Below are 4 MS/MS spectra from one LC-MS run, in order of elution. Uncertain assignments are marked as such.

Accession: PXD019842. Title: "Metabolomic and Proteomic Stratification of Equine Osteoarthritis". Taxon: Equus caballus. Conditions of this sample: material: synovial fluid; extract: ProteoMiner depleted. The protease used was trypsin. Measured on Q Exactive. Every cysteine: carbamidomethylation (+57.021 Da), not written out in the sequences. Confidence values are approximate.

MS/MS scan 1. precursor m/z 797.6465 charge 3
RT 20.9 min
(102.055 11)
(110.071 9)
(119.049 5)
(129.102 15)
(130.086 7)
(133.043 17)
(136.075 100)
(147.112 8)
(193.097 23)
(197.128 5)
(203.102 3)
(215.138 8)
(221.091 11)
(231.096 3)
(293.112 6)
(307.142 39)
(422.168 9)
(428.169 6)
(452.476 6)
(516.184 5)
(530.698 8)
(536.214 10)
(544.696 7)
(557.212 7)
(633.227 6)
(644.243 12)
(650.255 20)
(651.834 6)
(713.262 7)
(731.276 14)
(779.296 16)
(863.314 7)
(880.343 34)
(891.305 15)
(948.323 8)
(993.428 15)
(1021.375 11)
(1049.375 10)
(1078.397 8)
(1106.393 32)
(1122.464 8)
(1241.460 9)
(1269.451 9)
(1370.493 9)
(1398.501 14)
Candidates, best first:
1. CQ[-17.0265]RESSCGTGYELTENNDCK 0.70
Neutral mass: 2389.918 Da
Ions assigned:
(102.055 11) "immonium E"
(110.071 9) "unassigned"
(119.049 5) "unassigned"
(129.102 15) "y(1)-H2O"
(130.086 7) "y(1)-NH3"
(133.043 17) "a(1)"
(136.075 100) "immonium Y"
(147.112 8) "y(1)"
(193.097 23) "internal GY-CO"
(197.128 5) "internal LT-H2O"
(203.102 3) "internal TE-CO"
(215.138 8) "internal LT"
(221.091 11) "internal GY"
(231.096 3) "internal TE"
(293.112 6) "internal YE"
(307.142 39) "y(2)"
(422.168 9) "y(3)"
(428.169 6) "b(3)"
(452.476 6) "unassigned"
(516.184 5) "b(9)-H2O²⁺"
(530.698 8) "unassigned"
(536.214 10) "y(4)"
(544.696 7) "b(10)-H2O²⁺"
(557.212 7) "b(4)"
(633.227 6) "y(5)-NH3"
(644.243 12) "b(5)"
(650.255 20) "y(5)"
(651.834 6) "unassigned"
(713.262 7) "b(6)-H2O"
(731.276 14) "b(6)"
(779.296 16) "y(6)"
(863.314 7) "y(7)-NH3"
(880.343 34) "y(7)"
(891.305 15) "b(7)"
(948.323 8) "b(8)"
(993.428 15) "y(8)"
(1021.375 11) "a(9)"
(1049.375 10) "b(9)"
(1078.397 8) "a(10)"
(1106.393 32) "b(10)"
(1122.464 8) "y(9)"
(1241.460 9) "a(11)"
(1269.451 9) "b(11)"
(1370.493 9) "unassigned"
(1398.501 14) "b(12)"

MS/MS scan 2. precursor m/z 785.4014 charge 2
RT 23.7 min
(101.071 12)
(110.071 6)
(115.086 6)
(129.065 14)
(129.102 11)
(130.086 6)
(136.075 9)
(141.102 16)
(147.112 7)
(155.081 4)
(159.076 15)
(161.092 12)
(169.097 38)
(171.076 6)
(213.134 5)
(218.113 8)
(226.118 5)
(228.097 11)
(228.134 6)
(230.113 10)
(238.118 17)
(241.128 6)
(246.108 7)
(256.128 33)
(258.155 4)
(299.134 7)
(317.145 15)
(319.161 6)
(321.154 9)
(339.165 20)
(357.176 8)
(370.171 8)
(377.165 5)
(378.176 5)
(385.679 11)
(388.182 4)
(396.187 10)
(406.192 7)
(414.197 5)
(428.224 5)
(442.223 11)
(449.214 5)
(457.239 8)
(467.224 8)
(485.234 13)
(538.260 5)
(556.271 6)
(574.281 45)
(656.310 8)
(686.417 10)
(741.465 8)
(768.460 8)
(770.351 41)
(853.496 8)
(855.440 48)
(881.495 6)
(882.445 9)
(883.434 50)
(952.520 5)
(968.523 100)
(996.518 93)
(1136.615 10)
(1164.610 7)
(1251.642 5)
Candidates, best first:
1. DGRGAAQNIIPASTGAA 0.99
Mods: none
Precursor error: -1.6 ppm
Neutral mass: 1568.788 Da
Ions assigned:
(101.071 12) "immonium Q"
(110.071 6) "unassigned"
(115.086 6) "unassigned"
(129.065 14) "unassigned"
(129.102 11) "unassigned"
(130.086 6) "unassigned"
(136.075 9) "unassigned"
(141.102 16) "unassigned"
(147.112 7) "unassigned"
(155.081 4) "unassigned"
(159.076 15) "unassigned"
(161.092 12) "y(2)"
(169.097 38) "unassigned"
(171.076 6) "unassigned"
(213.134 5) "unassigned"
(218.113 8) "y(3)"
(226.118 5) "unassigned"
(228.097 11) "internal STG-H2O"
(228.134 6) "unassigned"
(230.113 10) "internal TGA"
(238.118 17) "internal PAS-H2O"
(241.128 6) "unassigned"
(246.108 7) "internal STG"
(256.128 33) "internal PAS"
(258.155 4) "unassigned"
(299.134 7) "unassigned"
(317.145 15) "internal ASTG"
(319.161 6) "y(4)"
(321.154 9) "unassigned"
(339.165 20) "unassigned"
(357.176 8) "internal PAST"
(370.171 8) "unassigned"
(377.165 5) "b(8)-NH3²⁺"
(378.176 5) "unassigned"
(385.679 11) "b(8)²⁺"
(388.182 4) "y(5)-H2O"
(396.187 10) "unassigned"
(406.192 7) "y(5)"
(414.197 5) "internal PASTG"
(428.224 5) "unassigned"
(442.223 11) "b(9)²⁺"
(449.214 5) "unassigned"
(457.239 8) "unassigned"
(467.224 8) "unassigned"
(485.234 13) "internal PASTGA"
(538.260 5) "unassigned"
(556.271 6) "y(7)-H2O"
(574.281 45) "y(7)"
(656.310 8) "b(7)"
(686.417 10) "unassigned"
(741.465 8) "unassigned"
(768.460 8) "unassigned"
(770.351 41) "b(8)"
(853.496 8) "unassigned"
(855.440 48) "a(9)"
(881.495 6) "unassigned"
(882.445 9) "unassigned"
(883.434 50) "b(9)"
(952.520 5) "unassigned"
(968.523 100) "a(10)"
(996.518 93) "b(10)"
(1136.615 10) "a(12)"
(1164.610 7) "b(12)"
(1251.642 5) "b(13)"

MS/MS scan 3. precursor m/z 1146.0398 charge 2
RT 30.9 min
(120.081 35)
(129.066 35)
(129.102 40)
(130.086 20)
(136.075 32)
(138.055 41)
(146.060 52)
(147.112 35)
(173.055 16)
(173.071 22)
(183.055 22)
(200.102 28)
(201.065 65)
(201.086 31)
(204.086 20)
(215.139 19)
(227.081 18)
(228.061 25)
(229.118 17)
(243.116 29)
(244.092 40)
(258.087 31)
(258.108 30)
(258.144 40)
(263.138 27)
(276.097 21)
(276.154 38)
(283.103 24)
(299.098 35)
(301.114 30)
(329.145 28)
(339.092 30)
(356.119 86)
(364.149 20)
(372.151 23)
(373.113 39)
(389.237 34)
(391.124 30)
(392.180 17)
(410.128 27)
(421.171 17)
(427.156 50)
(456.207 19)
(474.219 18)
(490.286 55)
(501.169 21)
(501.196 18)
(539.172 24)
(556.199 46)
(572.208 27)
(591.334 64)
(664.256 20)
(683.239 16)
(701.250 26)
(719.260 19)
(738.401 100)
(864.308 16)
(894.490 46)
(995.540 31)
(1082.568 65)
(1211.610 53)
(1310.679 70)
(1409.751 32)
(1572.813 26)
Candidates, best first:
1. W[+31.9898]GDAGAEYVVESTGVFTTLEK 0.85
Mods: dioxidation on W1
Precursor error: +0.4 ppm
Neutral mass: 2290.065 Da
Ions assigned:
(120.081 35) "immonium F"
(129.066 35) "internal AG"
(129.102 40) "y(1)-H2O"
(130.086 20) "y(1)-NH3"
(136.075 32) "immonium Y"
(138.055 41) "unassigned"
(146.060 52) "unassigned"
(147.112 35) "y(1)"
(173.055 16) "internal GD"
(173.071 22) "unassigned"
(183.055 22) "unassigned"
(200.102 28) "internal AGA"
(201.065 65) "unassigned"
(201.086 31) "internal AE"
(204.086 20) "unassigned"
(215.139 19) "internal TL"
(227.081 18) "unassigned"
(228.061 25) "unassigned"
(229.118 17) "internal VE"
(243.116 29) "unassigned"
(244.092 40) "internal GDA"
(258.087 31) "b(2)-H2O"
(258.108 30) "internal GAE"
(258.144 40) "y(2)-H2O"
(263.138 27) "internal YV"
(276.097 21) "b(2)"
(276.154 38) "y(2)"
(283.103 24) "unassigned"
(299.098 35) "unassigned"
(301.114 30) "internal GDAG"
(329.145 28) "internal AGAE"
(339.092 30) "unassigned"
(356.119 86) "unassigned"
(364.149 20) "internal AEY"
(372.151 23) "unassigned"
(373.113 39) "b(3)-H2O"
(389.237 34) "y(3)"
(391.124 30) "b(3)"
(392.180 17) "internal EYV"
(410.128 27) "unassigned"
(421.171 17) "internal GAEY"
(427.156 50) "unassigned"
(456.207 19) "unassigned"
(474.219 18) "unassigned"
(490.286 55) "y(4)"
(501.169 21) "b(5)-H2O"
(501.196 18) "unassigned"
(539.172 24) "unassigned"
(556.199 46) "unassigned"
(572.208 27) "b(6)-H2O"
(591.334 64) "y(5)"
(664.256 20) "unassigned"
(683.239 16) "unassigned"
(701.250 26) "b(7)-H2O"
(719.260 19) "b(7)"
(738.401 100) "y(6)"
(864.308 16) "b(8)-H2O"
(894.490 46) "y(8)"
(995.540 31) "y(9)"
(1082.568 65) "y(10)"
(1211.610 53) "y(11)"
(1310.679 70) "y(12)"
(1409.751 32) "y(13)"
(1572.813 26) "y(14)"

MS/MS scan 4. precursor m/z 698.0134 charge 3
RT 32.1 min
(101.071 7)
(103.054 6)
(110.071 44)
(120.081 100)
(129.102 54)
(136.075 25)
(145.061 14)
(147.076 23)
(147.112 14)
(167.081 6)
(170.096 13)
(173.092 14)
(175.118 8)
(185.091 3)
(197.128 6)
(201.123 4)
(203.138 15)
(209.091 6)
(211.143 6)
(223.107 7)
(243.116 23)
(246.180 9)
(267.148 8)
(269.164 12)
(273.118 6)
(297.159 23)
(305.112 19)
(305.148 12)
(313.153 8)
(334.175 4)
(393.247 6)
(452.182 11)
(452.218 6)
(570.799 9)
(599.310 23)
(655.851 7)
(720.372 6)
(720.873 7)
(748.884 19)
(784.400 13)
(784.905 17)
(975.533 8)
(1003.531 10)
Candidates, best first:
1. WRYPSLSLHGIEGAFSGSGA 0.90
Mods: none
Precursor error: +0.5 ppm
Neutral mass: 2091.018 Da
Ions assigned:
(101.071 7) "unassigned"
(103.054 6) "unassigned"
(110.071 44) "immonium H"
(120.081 100) "immonium F"
(129.102 54) "unassigned"
(136.075 25) "immonium Y"
(145.061 14) "internal SG"
(147.076 23) "y(2)"
(147.112 14) "unassigned"
(167.081 6) "internal PS-H2O"
(170.096 13) "unassigned"
(173.092 14) "unassigned"
(175.118 8) "unassigned"
(185.091 3) "internal PS"
(197.128 6) "unassigned"
(201.123 4) "internal SL"
(203.138 15) "unassigned"
(209.091 6) "unassigned"
(211.143 6) "unassigned"
(223.107 7) "unassigned"
(243.116 23) "unassigned"
(246.180 9) "unassigned"
(267.148 8) "unassigned"
(269.164 12) "unassigned"
(273.118 6) "y(4)-H2O"
(297.159 23) "unassigned"
(305.112 19) "unassigned"
(305.148 12) "unassigned"
(313.153 8) "unassigned"
(334.175 4) "unassigned"
(393.247 6) "unassigned"
(452.182 11) "unassigned"
(452.218 6) "unassigned"
(570.799 9) "b(9)²⁺"
(599.310 23) "b(10)²⁺"
(655.851 7) "b(11)²⁺"
(720.372 6) "b(12)²⁺"
(720.873 7) "b(12)²⁺ isotope"
(748.884 19) "b(13)²⁺"
(784.400 13) "b(14)²⁺"
(784.905 17) "b(14)²⁺ isotope"
(975.533 8) "a(8)"
(1003.531 10) "b(8)"